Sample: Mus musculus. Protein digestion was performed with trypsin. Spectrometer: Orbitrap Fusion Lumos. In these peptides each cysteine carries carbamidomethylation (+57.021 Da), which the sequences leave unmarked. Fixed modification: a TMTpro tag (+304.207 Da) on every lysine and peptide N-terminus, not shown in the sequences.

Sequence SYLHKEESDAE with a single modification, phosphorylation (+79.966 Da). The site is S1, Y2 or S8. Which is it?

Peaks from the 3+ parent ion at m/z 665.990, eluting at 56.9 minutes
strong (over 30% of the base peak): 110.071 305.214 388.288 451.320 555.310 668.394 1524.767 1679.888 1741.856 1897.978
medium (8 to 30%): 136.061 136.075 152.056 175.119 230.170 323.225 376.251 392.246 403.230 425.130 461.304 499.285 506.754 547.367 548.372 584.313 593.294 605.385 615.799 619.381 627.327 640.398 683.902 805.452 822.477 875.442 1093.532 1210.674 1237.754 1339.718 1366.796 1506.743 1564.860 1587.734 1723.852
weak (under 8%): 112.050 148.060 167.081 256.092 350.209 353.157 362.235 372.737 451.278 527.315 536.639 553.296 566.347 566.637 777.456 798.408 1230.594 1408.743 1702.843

The modification resides on S8; written in full, SYLHKEES(ph)DAE. Localization to S8 is in line with b2 at 555.310, b3 at 668.394 and b5 at 1237.754; localization to Y2 is not. b2 at 555.310, b3 at 668.394 and b5 at 1237.754 can be matched with the modification on S8, but not with it on S1.

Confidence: 0.99
Explained peaks: 110.071 = H immonium; 136.075 = Y immonium; 148.060 = y1; 305.214 = intact tag; 392.246 = b1; 403.230 = b4 2+; 527.315 = a2; 555.310 = b2; 615.799 = y8-H3PO4 2+; 619.381 = b5 2+; 640.398 = a3; 668.394 = b3; 683.902 = b6 2+; 777.456 = a4; 805.452 = b4; 1093.532 = y7-H3PO4; 1230.594 = y8-H3PO4; 1237.754 = b5; 1366.796 = b6; 1506.743 = y10-H3PO4; 1564.860 = b8-H3PO4; 1679.888 = b9-H3PO4